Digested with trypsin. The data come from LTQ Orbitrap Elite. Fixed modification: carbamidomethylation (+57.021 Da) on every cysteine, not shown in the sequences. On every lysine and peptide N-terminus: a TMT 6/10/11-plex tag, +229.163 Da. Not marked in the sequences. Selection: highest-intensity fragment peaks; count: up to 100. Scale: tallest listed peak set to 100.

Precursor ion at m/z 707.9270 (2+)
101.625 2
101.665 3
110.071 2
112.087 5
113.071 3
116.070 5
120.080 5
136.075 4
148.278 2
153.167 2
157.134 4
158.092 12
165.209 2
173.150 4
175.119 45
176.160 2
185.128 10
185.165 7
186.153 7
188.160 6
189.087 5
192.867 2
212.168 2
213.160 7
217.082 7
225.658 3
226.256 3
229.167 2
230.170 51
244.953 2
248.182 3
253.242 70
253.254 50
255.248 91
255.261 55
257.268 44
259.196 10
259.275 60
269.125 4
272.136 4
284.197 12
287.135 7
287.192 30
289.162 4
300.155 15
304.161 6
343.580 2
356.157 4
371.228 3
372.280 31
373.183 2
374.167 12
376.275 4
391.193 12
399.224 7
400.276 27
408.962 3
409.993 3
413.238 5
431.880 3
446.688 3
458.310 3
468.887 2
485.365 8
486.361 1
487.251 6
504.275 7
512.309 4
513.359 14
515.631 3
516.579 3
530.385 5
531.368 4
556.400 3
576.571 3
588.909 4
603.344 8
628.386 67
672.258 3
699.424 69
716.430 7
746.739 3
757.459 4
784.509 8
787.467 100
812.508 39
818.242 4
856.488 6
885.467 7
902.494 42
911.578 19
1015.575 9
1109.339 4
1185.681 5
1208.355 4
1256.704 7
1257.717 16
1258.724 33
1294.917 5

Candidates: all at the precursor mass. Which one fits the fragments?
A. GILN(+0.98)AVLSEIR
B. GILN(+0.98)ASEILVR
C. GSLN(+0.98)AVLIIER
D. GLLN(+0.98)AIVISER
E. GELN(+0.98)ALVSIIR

D, GLLN(+0.98)AIVISER.

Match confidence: 0.99
Fragment matches:
| m/z | ion |
|---|---|
| 112.09 | immonium R-NH3 |
| 157.13 | internal AI-CO |
| 158.09 | y1-NH3 |
| 175.12 | y1 |
| 185.13 | internal AI |
| 185.17 | internal IV-CO |
| 189.09 | internal SE-CO |
| 213.16 | internal IV |
| 217.08 | internal SE |
| 230.17 | intact tag |
| 259.20 | a1 |
| 284.20 | internal AIV |
| 287.14 | y2-NH3 |
| 287.19 | b1 |
| 300.16 | internal LN(+0.98)A |
| 304.16 | y2 |
| 372.28 | a2 |
| 373.18 | y3-H2O |
| 374.17 | y3-NH3 |
| 391.19 | y3 |
| 399.22 | internal N(+0.98)AIV |
| 400.28 | b2 |
| 413.24 | internal LLN(+0.98)A |
| 485.37 | a3 |
| 487.25 | y4-NH3 |
| 504.28 | y4 |
| 513.36 | b3 |
| 603.34 | y5 |
| 628.39 | b4 |
| 699.42 | b5 |
| 716.43 | y6 |
| 784.51 | a6 |
| 787.47 | y7 |
| 812.51 | b6 |
| 885.47 | y8-NH3 |
| 902.49 | y8 |
| 911.58 | b7 |
| 1015.58 | y9 |